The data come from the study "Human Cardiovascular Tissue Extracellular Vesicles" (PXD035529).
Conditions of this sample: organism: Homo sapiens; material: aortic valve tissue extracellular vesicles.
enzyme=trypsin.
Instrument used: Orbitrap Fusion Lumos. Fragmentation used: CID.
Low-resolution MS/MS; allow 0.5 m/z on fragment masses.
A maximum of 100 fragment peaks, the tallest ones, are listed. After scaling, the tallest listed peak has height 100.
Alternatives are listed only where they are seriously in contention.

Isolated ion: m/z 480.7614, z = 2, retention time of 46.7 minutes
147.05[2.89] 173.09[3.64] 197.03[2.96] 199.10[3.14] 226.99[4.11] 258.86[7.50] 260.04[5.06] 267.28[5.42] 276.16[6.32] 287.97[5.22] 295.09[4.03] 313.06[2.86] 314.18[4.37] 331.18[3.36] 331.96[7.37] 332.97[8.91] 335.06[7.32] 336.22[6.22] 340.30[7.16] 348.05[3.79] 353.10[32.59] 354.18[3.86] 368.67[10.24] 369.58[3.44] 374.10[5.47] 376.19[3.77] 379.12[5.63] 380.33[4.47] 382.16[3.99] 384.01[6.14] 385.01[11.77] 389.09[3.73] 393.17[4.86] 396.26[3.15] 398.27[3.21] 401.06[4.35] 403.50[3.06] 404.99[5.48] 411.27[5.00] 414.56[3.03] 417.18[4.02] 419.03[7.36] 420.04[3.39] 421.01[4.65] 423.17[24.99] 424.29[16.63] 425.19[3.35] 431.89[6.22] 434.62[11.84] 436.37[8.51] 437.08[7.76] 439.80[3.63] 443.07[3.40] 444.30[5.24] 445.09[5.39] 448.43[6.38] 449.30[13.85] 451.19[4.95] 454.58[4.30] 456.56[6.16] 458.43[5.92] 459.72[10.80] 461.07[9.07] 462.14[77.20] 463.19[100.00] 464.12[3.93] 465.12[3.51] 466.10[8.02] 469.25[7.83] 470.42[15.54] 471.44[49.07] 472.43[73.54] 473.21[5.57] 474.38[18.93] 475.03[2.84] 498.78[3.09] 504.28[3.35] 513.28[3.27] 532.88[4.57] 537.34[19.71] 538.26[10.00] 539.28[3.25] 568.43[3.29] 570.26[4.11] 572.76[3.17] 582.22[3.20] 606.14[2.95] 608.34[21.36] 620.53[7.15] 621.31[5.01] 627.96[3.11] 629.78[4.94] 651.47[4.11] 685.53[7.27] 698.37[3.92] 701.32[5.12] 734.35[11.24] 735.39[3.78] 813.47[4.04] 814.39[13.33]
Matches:
1) (-17.03)-QIQANYLK - very strong
Elemental formula: C44H69N11O13
Theoretical neutral mass: 959.5076 Da
Share of listed intensity explained: 20%
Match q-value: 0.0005
Precursor neutral mass: 959.508 Da
Stretches of unproven order: Q1-I2
Identified fragments:
147.05  y(1)
353.10  b(3)
354.18  b(3) M+1
368.67  y(6)++
423.17  y(3)
471.44  p-H2O++
537.34  y(4)
608.34  y(5)
701.32  b(6)
814.39  b(7)